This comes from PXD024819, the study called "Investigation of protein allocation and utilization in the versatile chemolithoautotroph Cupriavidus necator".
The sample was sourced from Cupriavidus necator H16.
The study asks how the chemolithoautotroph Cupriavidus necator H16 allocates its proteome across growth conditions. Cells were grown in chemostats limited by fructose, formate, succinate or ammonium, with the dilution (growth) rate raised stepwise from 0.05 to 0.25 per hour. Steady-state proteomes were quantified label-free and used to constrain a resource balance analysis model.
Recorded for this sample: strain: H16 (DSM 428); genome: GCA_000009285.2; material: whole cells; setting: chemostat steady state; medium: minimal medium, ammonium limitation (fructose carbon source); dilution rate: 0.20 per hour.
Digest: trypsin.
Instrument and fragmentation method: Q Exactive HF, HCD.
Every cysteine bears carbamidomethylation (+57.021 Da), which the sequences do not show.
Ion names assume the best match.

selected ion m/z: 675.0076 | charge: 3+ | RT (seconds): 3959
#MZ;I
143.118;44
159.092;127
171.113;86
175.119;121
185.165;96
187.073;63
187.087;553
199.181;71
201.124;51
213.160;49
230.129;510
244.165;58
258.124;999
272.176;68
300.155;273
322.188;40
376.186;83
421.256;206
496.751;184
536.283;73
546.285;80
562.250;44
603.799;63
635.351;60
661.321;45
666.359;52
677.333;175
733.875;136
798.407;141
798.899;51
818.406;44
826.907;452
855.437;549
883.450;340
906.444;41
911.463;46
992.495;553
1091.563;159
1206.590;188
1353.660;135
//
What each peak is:
| m/z | ion |
|---|---|
| 175.119 | y1+ |
| 322.188 | y2+ |
| 421.256 | y3+ |
| 536.283 | y4+ |
| 635.351 | y5+ |
| 798.407 | y6+ |
| 855.437 | y7+ |
| 992.495 | y8+ |
| 496.751 | y8++ |
| 1091.563 | y9+ |
| 546.285 | y9++ |
| 1206.590 | y10+ |
| 603.799 | y10++ |
| 1353.660 | y11+ |
| 677.333 | y11++ |
| 733.875 | y12++ |
| 826.907 | y14++ |
| 883.450 | y15++ |
| 258.124 | b2+ |
| 230.129 | a2+ |
| 143.118 | IG-CO internal |
| 171.113 | IG internal |
| 187.073 | GE internal |
| 300.155 | IGE internal |
| 376.186 | LFD internal |
| 159.092 | immonium W |
Sequence: AWIGELFDVHGYVDVFR
Estimated probability: 0.99
Competing matches: none
Molecular formula: C97H135N23O25; Theoretical neutral mass: 2021.9999 Da; Mass error: +0.5 ppm; Share of listed intensity explained: 82%; Backbone bonds with an ion: 14 of 16; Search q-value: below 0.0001; Source protein: Exodeoxyribonuclease III (xth, Q0KF46); Precursor neutral mass: 2022.001 Da; Residues whose order the peaks leave open: A1-W2, G4-E5